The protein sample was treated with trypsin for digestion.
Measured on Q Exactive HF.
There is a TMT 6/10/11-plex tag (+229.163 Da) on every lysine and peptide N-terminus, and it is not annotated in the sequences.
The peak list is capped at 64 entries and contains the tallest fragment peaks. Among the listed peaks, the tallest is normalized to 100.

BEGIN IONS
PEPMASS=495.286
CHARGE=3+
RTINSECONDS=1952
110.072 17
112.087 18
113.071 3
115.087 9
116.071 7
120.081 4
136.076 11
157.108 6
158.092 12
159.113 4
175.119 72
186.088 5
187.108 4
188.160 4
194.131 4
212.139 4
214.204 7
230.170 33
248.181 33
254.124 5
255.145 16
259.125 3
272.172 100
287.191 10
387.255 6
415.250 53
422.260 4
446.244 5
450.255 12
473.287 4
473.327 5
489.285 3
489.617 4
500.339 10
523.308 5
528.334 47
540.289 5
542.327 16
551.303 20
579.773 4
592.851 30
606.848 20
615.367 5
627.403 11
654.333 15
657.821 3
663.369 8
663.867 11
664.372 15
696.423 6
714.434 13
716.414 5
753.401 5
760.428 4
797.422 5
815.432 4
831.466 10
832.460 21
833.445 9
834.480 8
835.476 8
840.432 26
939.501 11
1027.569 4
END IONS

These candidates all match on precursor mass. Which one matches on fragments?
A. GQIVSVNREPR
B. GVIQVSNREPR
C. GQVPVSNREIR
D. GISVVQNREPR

A, sequence GQIVSVNREPR. The b and y ion matches total 9 for A, 6 for B, 3 for C and 5 for D.

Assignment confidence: 99%
Labelled peaks: 175.119 y1, 272.172 y2, 287.191 b1, 415.250 b2, 528.334 b3, 627.403 b4, 714.434 b5, 542.327 b8^2, 606.848 b9^2, 157.108 y1-18, 158.092 y1-17, 255.145 y2-17, 540.289 y4-17, 654.333 y5-17, 753.401 y6-17, 840.432 y7-17, 939.501 y8-17, 696.423 b5-18, 387.255 a2, 500.339 a3, 489.285 prec-18^3, 489.617 prec-17^3, 159.113 internal VS-28, 187.108 internal VS, 112.087 Imm-R-17, 230.170 whole tag